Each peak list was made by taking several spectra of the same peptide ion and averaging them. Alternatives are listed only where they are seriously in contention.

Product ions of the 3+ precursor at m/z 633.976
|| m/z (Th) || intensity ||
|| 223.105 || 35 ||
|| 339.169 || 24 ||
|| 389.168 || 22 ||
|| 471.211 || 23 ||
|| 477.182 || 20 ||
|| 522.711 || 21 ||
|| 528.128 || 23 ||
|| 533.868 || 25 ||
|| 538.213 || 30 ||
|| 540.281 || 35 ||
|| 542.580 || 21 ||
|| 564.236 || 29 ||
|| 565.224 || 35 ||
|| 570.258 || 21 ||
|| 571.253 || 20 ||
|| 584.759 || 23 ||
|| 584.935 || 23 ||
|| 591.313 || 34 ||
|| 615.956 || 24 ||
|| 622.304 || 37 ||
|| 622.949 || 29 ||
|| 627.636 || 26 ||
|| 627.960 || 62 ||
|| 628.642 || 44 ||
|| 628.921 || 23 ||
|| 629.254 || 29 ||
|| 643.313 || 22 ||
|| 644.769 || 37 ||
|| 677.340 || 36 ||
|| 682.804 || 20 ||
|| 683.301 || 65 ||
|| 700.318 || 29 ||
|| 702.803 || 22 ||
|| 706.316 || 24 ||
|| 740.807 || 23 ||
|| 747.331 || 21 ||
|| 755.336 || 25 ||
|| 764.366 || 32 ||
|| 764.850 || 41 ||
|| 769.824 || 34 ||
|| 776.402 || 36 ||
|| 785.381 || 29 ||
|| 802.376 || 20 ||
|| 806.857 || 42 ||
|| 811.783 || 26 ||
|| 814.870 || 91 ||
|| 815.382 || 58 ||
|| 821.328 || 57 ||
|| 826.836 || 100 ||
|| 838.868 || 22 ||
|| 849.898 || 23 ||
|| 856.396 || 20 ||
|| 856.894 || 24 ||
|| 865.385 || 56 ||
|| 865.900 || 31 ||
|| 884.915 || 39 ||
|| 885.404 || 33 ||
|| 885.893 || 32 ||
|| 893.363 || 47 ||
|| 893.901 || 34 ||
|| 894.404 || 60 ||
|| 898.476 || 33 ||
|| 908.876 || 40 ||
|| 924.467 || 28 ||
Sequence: LGTTQN(+0.98)HHSFWFAQPK
Probability correct: 0.60
Competing matches: LGTTQNHHSFWFAQ(+0.98)PK, 0.25; LGTTQ(+0.98)NHHSFWFAQPK, 0.05
The site of the modification is ambiguous.
Protein match: Small ribosomal subunit protein uS3c (rps3, P06586)
Annotation under the best match:
814.87	y13++
627.96	p-H2O+++
894.40	y15++ 13C
815.38	y13++ 13C
865.39	y14++
764.85	b13++
884.92	y15-H2O++
776.40	y6
893.90	y15++
885.40	y15-NH3++
885.89	y15-NH3++ 13C
764.37	y12++
865.90	y14++ 13C
700.32	y11++
755.34	y12-H2O++
856.89	y14-NH3++
477.18	internal-N(+0.98)HHS
856.40	y14-H2O++

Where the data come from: The sample was obtained from Zea mays. Fragmentation technique: CID.